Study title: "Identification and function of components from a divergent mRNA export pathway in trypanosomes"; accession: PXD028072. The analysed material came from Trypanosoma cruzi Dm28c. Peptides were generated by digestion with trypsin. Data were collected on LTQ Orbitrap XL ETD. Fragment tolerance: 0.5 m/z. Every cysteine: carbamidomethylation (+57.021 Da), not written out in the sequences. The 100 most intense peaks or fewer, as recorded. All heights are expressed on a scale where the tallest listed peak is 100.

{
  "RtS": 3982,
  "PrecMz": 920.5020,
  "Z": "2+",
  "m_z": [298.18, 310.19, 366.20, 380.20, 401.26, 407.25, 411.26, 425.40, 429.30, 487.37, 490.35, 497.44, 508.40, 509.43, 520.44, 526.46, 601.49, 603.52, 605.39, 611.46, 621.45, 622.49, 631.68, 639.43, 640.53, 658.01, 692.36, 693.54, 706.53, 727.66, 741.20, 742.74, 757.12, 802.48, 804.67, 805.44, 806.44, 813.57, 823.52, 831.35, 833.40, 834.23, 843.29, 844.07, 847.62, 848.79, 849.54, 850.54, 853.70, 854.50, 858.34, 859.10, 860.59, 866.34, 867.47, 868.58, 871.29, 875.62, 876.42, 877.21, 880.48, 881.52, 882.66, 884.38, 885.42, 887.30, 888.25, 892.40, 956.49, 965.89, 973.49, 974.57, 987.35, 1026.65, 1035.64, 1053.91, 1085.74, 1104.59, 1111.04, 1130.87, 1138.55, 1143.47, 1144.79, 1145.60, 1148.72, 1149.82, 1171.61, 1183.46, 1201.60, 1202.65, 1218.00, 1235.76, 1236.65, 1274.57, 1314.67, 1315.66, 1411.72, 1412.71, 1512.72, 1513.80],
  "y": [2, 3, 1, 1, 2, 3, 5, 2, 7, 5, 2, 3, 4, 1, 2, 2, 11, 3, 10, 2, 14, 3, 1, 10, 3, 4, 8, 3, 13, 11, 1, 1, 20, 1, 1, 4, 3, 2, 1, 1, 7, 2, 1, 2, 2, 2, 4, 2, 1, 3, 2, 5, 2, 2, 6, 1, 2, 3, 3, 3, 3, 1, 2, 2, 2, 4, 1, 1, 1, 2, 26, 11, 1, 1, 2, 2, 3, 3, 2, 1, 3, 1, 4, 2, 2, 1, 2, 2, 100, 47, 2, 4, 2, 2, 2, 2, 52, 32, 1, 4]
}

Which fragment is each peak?
407.25: y3
605.39: y5
692.36: y6
805.44: y7
876.42: y8
973.49: y9
487.37: y9 2+
1104.59: y10
1201.60: y11
601.49: y11 2+
1314.67: y12
658.01: y12 2+
1411.72: y13
706.53: y13 2+
757.12: y14 2+
813.57: y15 2+
429.30: b4
639.43: b6
867.47: b8
1235.76: b12
490.35: y4-H2O
310.19: b3-H2O
411.26: b4-H2O
621.45: b6-H2O
849.54: b8-H2O
622.49: b6-H2O M+1
640.53: b6 M+1
693.54: y6 M+1
806.44: y7 M+1
850.54: b8-H2O M+1
868.58: b8 M+1
974.57: y9 M+1
1202.65: y11 M+1
1236.65: b12 M+1
1315.66: y12 M+1
1412.71: y13 M+1

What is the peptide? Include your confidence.
- LTITPIPMPALSPTMEK, confident, 99%

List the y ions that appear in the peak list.
y3, y5, y6, y7, y8, y9, y10, y11, y12, y13, y14 and y15.

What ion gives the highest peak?
The peak at m/z 1201.60 is y11: the last 11 residues (PMPALSPTMEK), charge 1+.

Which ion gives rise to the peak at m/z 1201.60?
m/z 1201.60 is due to y11, that is, the last 11 residues (PMPALSPTMEK), charge 1+.